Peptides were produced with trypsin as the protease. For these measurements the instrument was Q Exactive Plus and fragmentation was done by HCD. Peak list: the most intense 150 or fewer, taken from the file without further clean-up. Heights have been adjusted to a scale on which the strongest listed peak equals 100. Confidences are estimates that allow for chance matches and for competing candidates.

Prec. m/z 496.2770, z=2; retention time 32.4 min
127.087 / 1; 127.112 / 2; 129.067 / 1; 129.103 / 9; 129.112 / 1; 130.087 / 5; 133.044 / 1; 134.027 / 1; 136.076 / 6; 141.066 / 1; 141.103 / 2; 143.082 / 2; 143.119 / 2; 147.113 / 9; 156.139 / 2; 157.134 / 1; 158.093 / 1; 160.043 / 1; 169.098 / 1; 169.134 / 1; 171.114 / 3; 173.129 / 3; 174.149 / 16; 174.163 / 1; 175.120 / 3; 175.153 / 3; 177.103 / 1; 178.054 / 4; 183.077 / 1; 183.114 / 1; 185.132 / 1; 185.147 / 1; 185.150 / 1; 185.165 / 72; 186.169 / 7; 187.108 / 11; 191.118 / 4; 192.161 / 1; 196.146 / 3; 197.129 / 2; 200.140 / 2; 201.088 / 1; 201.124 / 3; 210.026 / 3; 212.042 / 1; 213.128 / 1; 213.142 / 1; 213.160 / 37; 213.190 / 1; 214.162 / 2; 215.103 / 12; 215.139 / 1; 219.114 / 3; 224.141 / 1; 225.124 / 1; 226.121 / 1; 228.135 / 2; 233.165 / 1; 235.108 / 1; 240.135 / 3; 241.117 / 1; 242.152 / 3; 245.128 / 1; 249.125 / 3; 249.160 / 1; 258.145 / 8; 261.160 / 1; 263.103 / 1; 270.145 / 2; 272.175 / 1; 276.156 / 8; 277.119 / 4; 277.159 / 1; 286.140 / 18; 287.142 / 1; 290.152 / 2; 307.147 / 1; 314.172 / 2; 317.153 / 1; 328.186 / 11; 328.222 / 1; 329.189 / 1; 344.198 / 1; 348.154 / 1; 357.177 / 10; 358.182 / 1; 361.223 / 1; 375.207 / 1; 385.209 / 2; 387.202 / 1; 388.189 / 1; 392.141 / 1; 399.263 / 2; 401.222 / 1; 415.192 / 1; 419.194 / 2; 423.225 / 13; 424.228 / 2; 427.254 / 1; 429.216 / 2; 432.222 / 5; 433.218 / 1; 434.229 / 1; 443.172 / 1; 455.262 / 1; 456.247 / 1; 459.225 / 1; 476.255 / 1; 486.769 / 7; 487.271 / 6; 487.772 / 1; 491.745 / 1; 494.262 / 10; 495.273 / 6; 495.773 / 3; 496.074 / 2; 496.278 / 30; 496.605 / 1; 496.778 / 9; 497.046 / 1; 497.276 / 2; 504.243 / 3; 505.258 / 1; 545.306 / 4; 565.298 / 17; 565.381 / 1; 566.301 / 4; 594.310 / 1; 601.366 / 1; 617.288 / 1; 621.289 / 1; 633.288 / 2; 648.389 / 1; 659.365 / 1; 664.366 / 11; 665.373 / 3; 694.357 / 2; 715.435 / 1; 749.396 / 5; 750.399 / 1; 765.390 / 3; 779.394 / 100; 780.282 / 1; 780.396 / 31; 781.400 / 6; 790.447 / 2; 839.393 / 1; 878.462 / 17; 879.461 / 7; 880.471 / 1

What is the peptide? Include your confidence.
1. IVDVAAFEK - 0.99

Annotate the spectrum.
* 129.103 = y1-18
* 130.087 = y1-17
* 143.082 = int. AA
* 143.119 = int. VA-28
* 147.113 = y1
* 171.114 = int. VA
* 185.165 = a2
* 186.169 = a2 iso1
* 187.108 = int. VD-28
* 191.118 = int. AF-28
* 213.160 = b2
* 214.162 = b2 iso1
* 215.103 = int. VD
* 219.114 = int. AF
* 242.152 = int. VAA
* 249.125 = int. FE-28
* 258.145 = y2-18
* 276.156 = y2
* 277.119 = int. FE
* 277.159 = y2 iso1
* 286.140 = int. DVA
* 287.142 = int. DVA iso1
* 290.152 = int. AAF
* 314.172 = int. VDV
* 328.186 = b3
* 329.189 = b3 iso1
* 348.154 = int. AFE
* 357.177 = int. DVAA
* 358.182 = int. DVAA iso1
* 385.209 = int. VDVA
* 399.263 = a4
* 419.194 = int. AAFE
* 423.225 = y3
* 424.228 = y3 iso1
* 427.254 = b4
* 476.255 = y4-18
* 494.262 = y4
* 496.278 = parent^2+
* 496.778 = parent^2+ iso1
* 497.276 = parent^2+ iso2
* 565.298 = y5
* 566.301 = y5 iso1
* 664.366 = y6
* 665.373 = y6 iso1
* 779.394 = y7
* 780.396 = y7 iso1
* 781.400 = y7 iso2
* 878.462 = y8
* 879.461 = y8 iso1
* 880.471 = y8 iso2